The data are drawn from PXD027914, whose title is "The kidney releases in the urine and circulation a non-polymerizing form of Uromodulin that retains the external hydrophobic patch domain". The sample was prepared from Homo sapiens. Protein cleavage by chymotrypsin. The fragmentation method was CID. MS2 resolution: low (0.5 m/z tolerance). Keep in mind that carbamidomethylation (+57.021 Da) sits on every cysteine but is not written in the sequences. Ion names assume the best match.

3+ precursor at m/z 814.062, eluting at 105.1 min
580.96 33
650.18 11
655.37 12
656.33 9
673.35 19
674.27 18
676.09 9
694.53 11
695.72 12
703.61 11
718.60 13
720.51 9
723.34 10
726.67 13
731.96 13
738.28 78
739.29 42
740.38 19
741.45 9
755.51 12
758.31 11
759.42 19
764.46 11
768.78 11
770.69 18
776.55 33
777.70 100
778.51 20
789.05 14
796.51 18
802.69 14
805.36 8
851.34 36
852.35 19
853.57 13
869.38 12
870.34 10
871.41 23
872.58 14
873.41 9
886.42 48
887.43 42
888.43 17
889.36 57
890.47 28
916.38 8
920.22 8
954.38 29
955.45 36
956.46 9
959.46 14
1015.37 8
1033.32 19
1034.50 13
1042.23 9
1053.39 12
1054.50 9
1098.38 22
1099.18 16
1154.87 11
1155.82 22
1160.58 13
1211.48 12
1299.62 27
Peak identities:
718.60 → y6
1160.58 → y10
580.96 → y10++
694.53 → y12++ +QV
1042.23 → y19++
738.28 → b7
851.34 → b8 +L
1053.39 → b10 +SD
739.29 → b7 M+1
852.35 → b8 M+1
1054.50 → b10 M+1
Suggested sequence: EDIPPADLSDQVPDTESETRIL
Assignment confidence: 75%
Observed mass: 2439.164 Da